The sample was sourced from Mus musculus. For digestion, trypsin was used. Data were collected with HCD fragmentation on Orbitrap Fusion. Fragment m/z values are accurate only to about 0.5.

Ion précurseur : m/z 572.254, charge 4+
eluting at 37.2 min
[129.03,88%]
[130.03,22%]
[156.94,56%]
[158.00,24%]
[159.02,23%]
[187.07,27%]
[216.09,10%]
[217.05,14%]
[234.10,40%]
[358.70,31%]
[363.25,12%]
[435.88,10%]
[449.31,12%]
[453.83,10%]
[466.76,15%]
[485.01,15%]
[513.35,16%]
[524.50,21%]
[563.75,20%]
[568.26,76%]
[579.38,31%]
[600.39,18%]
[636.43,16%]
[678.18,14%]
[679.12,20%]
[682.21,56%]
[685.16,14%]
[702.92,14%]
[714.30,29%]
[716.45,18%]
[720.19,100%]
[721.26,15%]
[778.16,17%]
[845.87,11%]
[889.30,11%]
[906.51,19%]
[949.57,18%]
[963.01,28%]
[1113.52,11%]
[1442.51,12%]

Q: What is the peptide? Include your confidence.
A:
1. KLMDRFDFGEDSEHSEESK 0.99

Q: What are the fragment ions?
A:
m/z 129.03: y1-H2O
m/z 187.07: b3++
m/z 216.09: y2-H2O
m/z 217.05: y2-NH3
m/z 234.10: y2
m/z 358.70: y6++
m/z 363.25: y3
m/z 453.83: b7++
m/z 466.76: y8++
m/z 524.50: y9++ or b13+++
m/z 579.38: y5
m/z 600.39: y15+++
m/z 678.18: b11++
m/z 685.16: b17+++
m/z 714.30: b18+++ or y18-H2O+++
m/z 716.45: y6
m/z 720.19: y18+++
m/z 906.51: b7

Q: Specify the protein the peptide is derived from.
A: SR-related and CTD-associated factor 8 (Scaf8, Q6DID3), residues 262 to 280.

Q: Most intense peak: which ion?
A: m/z 720.19, ion y18+++, the last 18 residues (LMDRFDFGEDSEHSEESK), charge 3+.

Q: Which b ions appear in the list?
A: b3, b7, b11 and b17.

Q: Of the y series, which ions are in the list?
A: y2, y3, y5, y6, y8, y15 and y18.